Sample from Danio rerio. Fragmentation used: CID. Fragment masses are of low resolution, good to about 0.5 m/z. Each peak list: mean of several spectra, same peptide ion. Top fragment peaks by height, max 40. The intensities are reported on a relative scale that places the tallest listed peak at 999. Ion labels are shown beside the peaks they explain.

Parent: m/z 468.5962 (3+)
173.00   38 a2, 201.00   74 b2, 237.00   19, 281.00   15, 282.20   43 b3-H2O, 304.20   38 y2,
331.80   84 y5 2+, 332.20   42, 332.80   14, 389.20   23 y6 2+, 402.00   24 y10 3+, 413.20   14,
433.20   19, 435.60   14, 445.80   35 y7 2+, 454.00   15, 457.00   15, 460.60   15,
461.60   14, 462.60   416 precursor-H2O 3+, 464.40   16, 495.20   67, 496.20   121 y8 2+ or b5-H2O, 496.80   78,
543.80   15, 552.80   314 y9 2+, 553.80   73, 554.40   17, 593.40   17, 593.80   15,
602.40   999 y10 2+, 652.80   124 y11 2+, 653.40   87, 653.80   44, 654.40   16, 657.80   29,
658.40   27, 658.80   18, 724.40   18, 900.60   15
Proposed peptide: VTVITLDTKEER
Match probability: 99%
Modifications: none
Molecular formula: C60H106N16O22
Matched intensity: 76%
Cleavages seen: 7 of 11